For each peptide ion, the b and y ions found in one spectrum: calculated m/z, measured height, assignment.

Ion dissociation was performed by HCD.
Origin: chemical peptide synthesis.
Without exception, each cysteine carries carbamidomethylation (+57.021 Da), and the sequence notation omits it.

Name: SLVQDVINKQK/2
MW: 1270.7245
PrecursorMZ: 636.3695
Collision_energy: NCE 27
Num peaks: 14
147.113 8 y1
201.123 62 b2
300.192 23 b3
486.777 31 y8++
517.309 15 y4
536.311 100 y9++
543.277 8 b5
592.854 8 y10++
630.393 23 y5
642.346 8 b6
729.462 15 y6
844.489 38 y7
972.547 46 y8
1071.616 23 y9

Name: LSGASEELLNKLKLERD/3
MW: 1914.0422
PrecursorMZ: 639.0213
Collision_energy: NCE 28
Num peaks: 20
201.123 24 b2
258.145 4 b3
290.146 2 y2
329.182 4 b4
419.188 1 y3
508.298 2 y8++
532.273 5 y4
564.840 3 y9++
621.382 5 y10++
660.367 4 y5
685.904 9 y11++
750.425 11 y12++
773.452 2 y6
787.383 1 b8
793.941 41 y13++
829.460 11 y14++
857.970 100 y15++
901.486 86 y16++
1015.589 2 y8
1128.674 1 y9

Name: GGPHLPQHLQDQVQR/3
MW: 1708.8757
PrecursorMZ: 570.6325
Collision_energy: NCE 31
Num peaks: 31
115.050 1 b2
175.119 17 y1
212.103 6 b3
303.178 7 y2
349.162 23 b4
402.246 8 y3
412.712 75 b8++
443.741 6 y7++
462.246 48 b5
469.254 27 b9++
512.270 38 y8++
530.305 35 y4
533.283 22 b10++
576.299 6 y9++
590.797 16 b11++
624.826 90 y10++
645.331 55 y5
654.826 10 b12++
681.368 48 y11++
687.357 31 b7
704.360 5 b13++
749.897 19 y12++
768.389 4 b14++
773.390 100 y6
798.424 5 y13++
824.416 21 b8
886.474 54 y7
937.500 6 b9
1023.533 17 y8
1151.592 3 y9
1248.644 11 y10

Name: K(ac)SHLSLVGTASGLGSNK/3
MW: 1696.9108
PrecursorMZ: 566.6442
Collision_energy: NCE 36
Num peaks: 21
131.081 18 y2++
147.113 31 y1
258.145 16 b2
261.156 26 y2
348.188 14 y3
395.204 23 b3
404.240 6 b7++
405.209 60 y4
432.751 4 b8++
508.288 29 b4
518.293 25 y5
575.315 68 y6
595.320 53 b5
662.347 100 y7
708.404 89 b6
719.388 4 b15++
733.384 49 y8
807.472 45 b7
834.432 6 y9
864.494 28 b8
891.453 34 y10

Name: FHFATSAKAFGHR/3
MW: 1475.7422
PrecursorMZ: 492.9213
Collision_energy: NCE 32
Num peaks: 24
175.119 39 y1
258.638 3 y4++
285.135 100 b2
294.156 6 y5++
312.178 5 y2
358.204 11 y6++
369.199 30 y3
393.722 5 y7++
432.203 16 b3
437.238 9 y8++
487.762 23 y9++
503.240 4 b4
516.268 65 y4
523.281 28 y10++
587.305 99 y5
596.815 62 y11++
665.344 9 y12++
691.320 6 b6
715.400 23 y6
762.357 5 b7
786.437 11 y7
873.469 16 y8
974.517 9 y9
1045.554 6 y10

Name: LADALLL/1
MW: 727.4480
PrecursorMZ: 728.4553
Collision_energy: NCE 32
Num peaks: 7
185.128 20 b2
245.186 7 y2
300.155 86 b3
358.270 2 y3
371.193 100 b4
484.277 56 b5
597.361 6 b6

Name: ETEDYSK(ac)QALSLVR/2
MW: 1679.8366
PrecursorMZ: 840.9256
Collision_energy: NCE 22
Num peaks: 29
175.119 35 y1
231.098 5 b2
274.187 38 y2
360.140 6 b3
387.271 32 y3
474.303 100 y4
475.167 9 b4
522.314 4 y9++
587.388 45 y5
603.846 7 y10++
638.230 14 b5
658.425 59 y6
661.359 4 y11++
725.262 6 b6
725.880 15 y12++
776.404 2 y13++
786.483 59 y7
895.368 11 b7
956.589 30 y8
1023.427 9 b8
1043.621 66 y9
1094.464 13 b9
1206.684 16 y10
1207.548 15 b10
1294.580 3 b11
1321.711 17 y11
1407.664 4 b12
1450.754 4 y12
1506.732 5 b13

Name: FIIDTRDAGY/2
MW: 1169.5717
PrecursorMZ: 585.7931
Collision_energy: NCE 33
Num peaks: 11
182.081 11 y1
239.103 4 y2
261.160 24 b2
581.268 3 y5
682.315 68 y6
797.342 44 y7
861.446 2 b7
910.427 100 y8
932.484 2 b8
989.505 3 b9
1023.511 8 y9

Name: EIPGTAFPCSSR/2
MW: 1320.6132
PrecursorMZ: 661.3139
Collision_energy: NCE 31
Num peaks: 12
175.119 6 y1
243.134 14 b2
262.151 2 y2
349.183 3 y3
377.171 3 y6++
540.251 68 y10++
606.266 100 y5
753.335 45 y6
824.372 25 y7
925.420 18 y8
982.441 31 y9
1079.494 43 y10

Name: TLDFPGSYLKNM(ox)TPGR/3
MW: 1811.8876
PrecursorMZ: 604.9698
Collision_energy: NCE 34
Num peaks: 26
175.119 22 y1
215.139 41 b2
329.193 19 y3
330.166 44 b3
410.211 5 y7++
430.241 8 y4
466.753 4 y8++
548.284 5 y9++
577.276 9 y5
591.800 5 y10++
620.311 14 y11++
668.838 100 y12++
691.319 21 y6
692.334 6 b12++
742.372 20 y13++
742.858 14 b13++
791.385 4 b14++
799.885 15 y14++
819.414 21 y7
856.427 3 y15++
932.498 11 y8
994.488 2 b9
1095.562 6 y9
1182.594 3 y10
1239.615 7 y11
1336.668 3 y12

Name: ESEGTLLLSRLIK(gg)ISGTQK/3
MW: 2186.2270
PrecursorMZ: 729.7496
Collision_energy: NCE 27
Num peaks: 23
147.113 2 y1
217.082 4 b2
433.241 3 y4
438.251 2 y7++
504.194 1 b5
520.273 7 y5
543.793 2 b10++
617.278 2 b6
629.385 4 y10++
633.357 8 y6
672.902 24 y11++
729.444 100 y12++
777.946 2 b13++
785.986 47 y13++
842.528 31 y14++
875.495 8 y7
893.051 11 y15++
921.562 25 y16++
986.083 15 y17++
988.579 2 y8
1029.599 4 y18++
1199.663 1 b11
1312.747 1 b12

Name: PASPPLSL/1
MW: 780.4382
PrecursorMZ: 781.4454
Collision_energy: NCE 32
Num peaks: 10
169.097 1 b2
219.134 1 y2
256.129 4 b3
353.182 4 b4
429.271 10 y4
450.235 2 b5
526.324 100 y5
563.319 8 b6
613.356 8 y6
650.351 6 b7